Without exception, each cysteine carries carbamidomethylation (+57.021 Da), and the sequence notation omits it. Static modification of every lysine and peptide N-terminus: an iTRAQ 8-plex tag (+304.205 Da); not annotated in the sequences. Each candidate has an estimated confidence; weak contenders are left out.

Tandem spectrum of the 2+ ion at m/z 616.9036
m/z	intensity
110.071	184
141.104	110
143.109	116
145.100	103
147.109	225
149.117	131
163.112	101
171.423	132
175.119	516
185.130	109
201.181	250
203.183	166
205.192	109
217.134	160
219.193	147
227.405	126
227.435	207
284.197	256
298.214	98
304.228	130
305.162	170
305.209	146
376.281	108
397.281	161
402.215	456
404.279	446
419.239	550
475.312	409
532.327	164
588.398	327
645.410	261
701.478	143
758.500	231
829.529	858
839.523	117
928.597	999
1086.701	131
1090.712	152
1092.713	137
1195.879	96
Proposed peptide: VAIIIPFR
Assignment confidence: 99%
Modified residues: only the fixed ones | Formula: C53[13C]7H101N14[15N]O12 | Monoisotopic mass: 1231.7959 Da | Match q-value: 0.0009 | Order not fixed by the main ion series: P6-F7
Peaks accounted for:
110.071	184	unknown
141.104	110	unknown
143.109	116	unknown
145.100	103	unknown
147.109	225	unknown
149.117	131	unknown
163.112	101	unknown
171.423	132	unknown
175.119	516	y1+
185.130	109	int(AI)
201.181	250	unknown
203.183	166	unknown
205.192	109	unknown
217.134	160	unknown
219.193	147	unknown
227.405	126	unknown
227.435	207	unknown
284.197	256	unknown
298.214	98	int(AII)
304.228	130	unknown
305.162	170	y2-NH3+
305.209	146	unknown
376.281	108	a1+
397.281	161	unknown
402.215	456	y3-NH3+
404.279	446	b1+
419.239	550	y3+
475.312	409	b2+
532.327	164	y4+
588.398	327	b3+
645.410	261	y5+
701.478	143	b4+
758.500	231	y6+
829.529	858	y7+
839.523	117	unknown
928.597	999	unknown
1086.701	131	unknown
1090.712	152	unknown
1092.713	137	unknown
1195.879	96	unknown

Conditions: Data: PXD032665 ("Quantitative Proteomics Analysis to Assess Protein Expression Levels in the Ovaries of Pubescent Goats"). Material from Capra hircus was analysed. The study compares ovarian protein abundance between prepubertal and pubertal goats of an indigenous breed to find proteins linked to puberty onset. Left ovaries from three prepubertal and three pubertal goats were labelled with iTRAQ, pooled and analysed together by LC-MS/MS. The protease used was trypsin. The instrument was Q Exactive HF.